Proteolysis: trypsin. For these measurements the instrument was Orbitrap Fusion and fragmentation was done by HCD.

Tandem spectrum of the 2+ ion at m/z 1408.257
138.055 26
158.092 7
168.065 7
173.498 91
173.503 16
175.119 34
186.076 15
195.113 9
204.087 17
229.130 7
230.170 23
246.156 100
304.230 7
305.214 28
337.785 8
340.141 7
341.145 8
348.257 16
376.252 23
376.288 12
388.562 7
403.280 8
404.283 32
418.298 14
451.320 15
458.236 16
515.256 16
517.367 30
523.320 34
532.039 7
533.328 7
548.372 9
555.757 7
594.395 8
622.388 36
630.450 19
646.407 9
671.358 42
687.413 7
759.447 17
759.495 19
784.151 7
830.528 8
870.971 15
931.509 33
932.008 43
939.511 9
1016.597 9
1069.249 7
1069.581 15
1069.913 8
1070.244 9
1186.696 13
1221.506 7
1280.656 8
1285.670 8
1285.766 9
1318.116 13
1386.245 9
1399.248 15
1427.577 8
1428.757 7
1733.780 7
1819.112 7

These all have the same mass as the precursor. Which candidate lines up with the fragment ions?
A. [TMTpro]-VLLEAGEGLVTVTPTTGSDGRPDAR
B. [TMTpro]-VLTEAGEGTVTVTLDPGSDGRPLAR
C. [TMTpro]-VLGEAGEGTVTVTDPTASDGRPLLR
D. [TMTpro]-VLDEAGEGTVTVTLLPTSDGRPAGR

Selected: A, [TMTpro]-VLLEAGEGLVTVTPTTGSDGRPDAR. b and y ions matched in the spectrum: 12 for A, 5 for B, 3 for C and 4 for D.

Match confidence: secure, 99%
Fragment matches:
m/z 158.09: y1-NH3
m/z 175.12: y1
m/z 229.13: y2-NH3
m/z 246.16: y2
m/z 305.21: whole tag
m/z 376.29: a1
m/z 404.28: b1
m/z 458.24: y4
m/z 517.37: b2
m/z 630.45: b3
m/z 671.36: y6
m/z 759.50: b4
m/z 830.53: b5
m/z 1016.60: b7
m/z 1186.70: b9
m/z 1285.77: b10
m/z 1399.25: precursor-H2O++